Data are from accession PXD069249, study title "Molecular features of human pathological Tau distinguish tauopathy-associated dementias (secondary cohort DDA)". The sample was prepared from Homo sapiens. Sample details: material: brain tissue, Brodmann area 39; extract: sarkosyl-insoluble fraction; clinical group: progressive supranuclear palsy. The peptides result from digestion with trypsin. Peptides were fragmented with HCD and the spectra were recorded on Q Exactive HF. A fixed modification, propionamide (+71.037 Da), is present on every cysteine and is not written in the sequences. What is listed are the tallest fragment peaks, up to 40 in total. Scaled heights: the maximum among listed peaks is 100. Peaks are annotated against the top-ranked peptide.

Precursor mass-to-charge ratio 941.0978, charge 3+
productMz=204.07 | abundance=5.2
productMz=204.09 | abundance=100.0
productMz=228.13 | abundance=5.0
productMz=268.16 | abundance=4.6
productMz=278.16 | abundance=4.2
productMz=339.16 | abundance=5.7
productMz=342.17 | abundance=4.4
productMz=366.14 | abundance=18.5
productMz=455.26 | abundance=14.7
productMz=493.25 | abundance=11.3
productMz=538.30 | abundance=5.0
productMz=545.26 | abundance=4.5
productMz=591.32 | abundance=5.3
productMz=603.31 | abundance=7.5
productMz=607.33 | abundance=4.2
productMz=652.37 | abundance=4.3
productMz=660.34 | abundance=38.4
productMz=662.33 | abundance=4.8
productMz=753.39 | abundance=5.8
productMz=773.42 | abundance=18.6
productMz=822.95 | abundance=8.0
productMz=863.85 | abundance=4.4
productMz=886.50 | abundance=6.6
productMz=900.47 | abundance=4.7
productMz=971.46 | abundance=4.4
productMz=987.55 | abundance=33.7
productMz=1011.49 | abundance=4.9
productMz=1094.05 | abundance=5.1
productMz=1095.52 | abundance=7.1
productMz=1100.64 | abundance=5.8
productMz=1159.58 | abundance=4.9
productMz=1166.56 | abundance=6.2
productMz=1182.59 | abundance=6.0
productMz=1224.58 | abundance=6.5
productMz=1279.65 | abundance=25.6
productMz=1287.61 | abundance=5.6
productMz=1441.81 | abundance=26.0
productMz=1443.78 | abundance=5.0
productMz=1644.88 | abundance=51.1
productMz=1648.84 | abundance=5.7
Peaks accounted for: y2 +MK (278.16) | y5 +PLD (603.31) | y6 +G (660.34) | y7 +I (773.42) | y8 +I (886.50) | y9 +T (987.55) | y10 +I (1100.64) | b2 +LN (228.13) | b3 +N (342.17) | b4 +I (455.26) | b5-H2O (538.30) | b6-NH3 (652.37) | ox HexNAc (204.09) | ox HexHexNAc (366.14) | Y1^2 (822.95) | Y0 (1441.81) | Y1 (1644.88) | int(IGP) (268.16)
Assignment: LNN(HexNAc2Hex6)ITIIGPLDMK picked at isotope +1
Match probability: 90%
Runners-up: none
PTMs: an N-glycan of composition HexNAc2Hex6 on N3; Calculated mass: 2819.2767 Da; Matched intensity: 71%; Backbone bonds with an ion: 8 of 12; Protein: Transmembrane protein 106B (TMEM106B, Q9NUM4); Organism: Homo sapiens; Observed mass: 2820.272 Da (M+1 peak)